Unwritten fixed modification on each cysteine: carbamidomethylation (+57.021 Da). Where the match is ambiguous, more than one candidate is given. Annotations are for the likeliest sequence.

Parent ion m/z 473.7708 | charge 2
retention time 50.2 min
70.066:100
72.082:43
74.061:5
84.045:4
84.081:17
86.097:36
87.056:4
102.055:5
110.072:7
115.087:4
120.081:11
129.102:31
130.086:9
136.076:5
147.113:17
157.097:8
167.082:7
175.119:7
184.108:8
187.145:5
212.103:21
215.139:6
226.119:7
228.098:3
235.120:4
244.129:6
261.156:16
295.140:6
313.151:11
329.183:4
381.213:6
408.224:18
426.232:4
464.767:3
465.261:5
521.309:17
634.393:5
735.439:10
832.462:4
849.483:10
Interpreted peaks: 70.066 = immonium P, 74.061 = immonium T, 84.081 = immonium K-NH3, 86.097 = immonium L/I, 87.056 = immonium N, 120.081 = immonium F, 129.102 = y_1-H2O, 130.086 = y_1-NH3, 147.113 = y_1, 184.108 = a_2, 187.145 = int(TI-CO), 212.103 = b_2, 215.139 = int(TI), 244.129 = y_2-NH3, 261.156 = y_2, 295.140 = b_3-H2O, 313.151 = b_3, 329.183 = int(NTI), 408.224 = y_3, 426.232 = b_4, 464.767 = prec-H2O 2+, 465.261 = prec-NH3 2+, 521.309 = y_4, 634.393 = y_5, 735.439 = y_6, 832.462 = y_7-NH3, 849.483 = y_7
ID: PNTILFNK (very high)
PTMs: none
Mass error: -1.4 ppm
Share of listed intensity explained: 78%
Cleavages seen: 7 of 7
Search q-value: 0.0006
Residues whose order the peaks leave open: none

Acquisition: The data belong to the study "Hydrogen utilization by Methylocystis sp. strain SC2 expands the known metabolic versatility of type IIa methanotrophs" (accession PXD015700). The material is from Methylocystis hydrogenophila. Recorded for this sample: strain: SC2; material: cells. Proteins were digested with trypsin. The mass spectrometer used for acquisition was Q Exactive.